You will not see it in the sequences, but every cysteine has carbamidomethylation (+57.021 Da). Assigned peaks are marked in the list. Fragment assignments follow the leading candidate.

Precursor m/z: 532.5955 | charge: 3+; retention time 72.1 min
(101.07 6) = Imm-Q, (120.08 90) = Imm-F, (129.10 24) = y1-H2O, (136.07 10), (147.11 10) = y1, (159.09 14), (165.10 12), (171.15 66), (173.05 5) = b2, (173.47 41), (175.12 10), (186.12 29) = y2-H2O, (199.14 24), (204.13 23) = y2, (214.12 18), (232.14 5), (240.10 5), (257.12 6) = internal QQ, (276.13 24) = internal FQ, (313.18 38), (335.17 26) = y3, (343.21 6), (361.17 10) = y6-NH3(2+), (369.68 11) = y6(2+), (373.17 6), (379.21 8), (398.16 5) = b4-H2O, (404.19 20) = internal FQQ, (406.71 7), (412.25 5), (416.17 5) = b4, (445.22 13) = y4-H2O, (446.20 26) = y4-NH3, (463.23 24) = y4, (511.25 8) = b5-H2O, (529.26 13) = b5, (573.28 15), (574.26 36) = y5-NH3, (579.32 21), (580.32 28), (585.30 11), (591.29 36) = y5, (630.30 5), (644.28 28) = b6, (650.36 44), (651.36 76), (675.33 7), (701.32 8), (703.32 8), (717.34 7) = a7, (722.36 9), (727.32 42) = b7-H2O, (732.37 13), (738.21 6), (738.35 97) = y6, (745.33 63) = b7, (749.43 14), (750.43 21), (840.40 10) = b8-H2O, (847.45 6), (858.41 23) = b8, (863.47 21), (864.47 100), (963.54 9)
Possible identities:
  DGDKLDTIFQQMGK | secure
Modifications: none; Mass error: -0.9 ppm; Matched intensity: 51%; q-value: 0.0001; Order not shown by the fragments: D1-G2, D3-K4
Likely also present: VVNVASIFGR (2+, m/z 531.31): y1 175.12, b2 199.14, y2 232.14, b3 313.18, y3 379.21, b4 412.25, y5 579.32, y6 650.36, y7 749.43, y8 863.47

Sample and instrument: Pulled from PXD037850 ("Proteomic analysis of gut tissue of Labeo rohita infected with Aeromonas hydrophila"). Organism(s): Labeo rohita. Protein cleavage by trypsin. The measurements used Orbitrap Fusion as the mass spectrometer and HCD for fragmentation.